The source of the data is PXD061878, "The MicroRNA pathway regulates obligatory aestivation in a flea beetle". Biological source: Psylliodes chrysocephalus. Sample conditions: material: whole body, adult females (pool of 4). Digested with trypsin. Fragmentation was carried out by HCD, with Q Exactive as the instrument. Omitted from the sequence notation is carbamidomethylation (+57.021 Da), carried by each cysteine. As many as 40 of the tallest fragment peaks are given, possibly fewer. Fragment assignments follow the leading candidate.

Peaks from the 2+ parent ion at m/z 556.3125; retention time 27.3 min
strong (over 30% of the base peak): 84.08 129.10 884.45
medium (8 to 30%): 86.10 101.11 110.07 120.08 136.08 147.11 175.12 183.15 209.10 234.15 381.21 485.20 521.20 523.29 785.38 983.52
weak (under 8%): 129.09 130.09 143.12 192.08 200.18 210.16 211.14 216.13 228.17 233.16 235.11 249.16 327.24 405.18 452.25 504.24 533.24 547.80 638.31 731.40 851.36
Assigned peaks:
147.11: y1
234.15: y2
381.21: y3
452.25: y4
523.29: y5
638.31: y6
785.38: y7
884.45: y8
983.52: y9
228.17: b2
327.24: b3
731.40: b7
129.10: y1-18
130.09: y1-17
216.13: y2-18
210.16: b2-18
211.14: b2-17
101.11: a1
200.18: a2
547.80: precursor-17^2
235.11: int. FS
405.18: int. FDAA
84.08: immonium K-17
120.08: immonium F
Candidates, best first:
1) KVVFDAAFSK (99%)
PTMs: none; Formula: C53H82N12O14; Monoisotopic mass: 1110.6073 Da; Matched intensity: 72%; Bonds covered: 9 of 9; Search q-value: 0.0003; Protein: non-specific serine/threonine protein kinase (PSYICH_LOCUS4557, A0A9P0CR31); Residues: 1621-1630; Protein's organism: Psylliodes chrysocephalus; Order taken from the database: none